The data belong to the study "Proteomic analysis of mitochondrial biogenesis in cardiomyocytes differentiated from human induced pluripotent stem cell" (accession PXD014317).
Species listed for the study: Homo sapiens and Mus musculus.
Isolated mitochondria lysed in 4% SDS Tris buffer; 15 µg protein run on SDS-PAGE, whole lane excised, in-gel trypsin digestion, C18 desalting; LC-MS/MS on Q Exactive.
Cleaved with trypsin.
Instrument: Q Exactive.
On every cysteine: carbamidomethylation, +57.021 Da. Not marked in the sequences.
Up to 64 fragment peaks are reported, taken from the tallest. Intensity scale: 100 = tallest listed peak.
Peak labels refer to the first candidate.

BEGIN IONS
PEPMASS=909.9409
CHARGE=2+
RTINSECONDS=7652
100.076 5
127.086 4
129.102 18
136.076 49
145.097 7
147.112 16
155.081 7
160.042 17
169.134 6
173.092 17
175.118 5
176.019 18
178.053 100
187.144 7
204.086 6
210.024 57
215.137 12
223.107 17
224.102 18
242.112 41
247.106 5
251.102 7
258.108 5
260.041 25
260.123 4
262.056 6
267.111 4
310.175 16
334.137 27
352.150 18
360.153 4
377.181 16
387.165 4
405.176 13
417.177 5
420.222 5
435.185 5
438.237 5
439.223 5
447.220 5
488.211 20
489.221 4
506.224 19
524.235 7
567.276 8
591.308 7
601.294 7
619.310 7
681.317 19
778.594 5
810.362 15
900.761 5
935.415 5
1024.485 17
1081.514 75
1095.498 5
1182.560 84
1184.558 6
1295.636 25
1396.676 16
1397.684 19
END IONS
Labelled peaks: 147.112 (y1 +K), 310.175 (y2 +Y), 567.276 (y4 +QE), 681.317 (y5 +N), 810.362 (y6 +E), 1024.485 (y8 +LT), 1081.514 (y9 +G), 1182.560 (y10 +T), 1295.636 (y11 +I), 1396.676 (y12 +T), 173.092 (b2 +AT), 260.123 (b3 +S), 524.235 (b5 +YT), 129.102 (y1-H2O), 155.081 (b2-H2O), 242.112 (b3-H2O), 405.176 (b4-H2O), 506.224 (b5-H2O), 619.310 (b6-H2O), 145.097 (a2), 187.144 (TI-CO internal), 215.137 (TI internal), 223.107 (SY-CO internal), 251.102 (SY internal), 258.108 (QE internal), 334.137 (TSY-H2O internal), 352.150 (TSY internal), 136.076 (imm Y), 1397.684 (y12 isotope)
Peptide candidates:
- ATSYTITGLTENQEYK (confidence 99%)
PTMs: none
Precursor error: -0.6 ppm
Explained intensity: 60%
Bond coverage: 12 of 15
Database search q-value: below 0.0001
Precursor neutral mass: 1817.867 Da
Order taken from the database: A1-T2, L9-T10, Q13-E14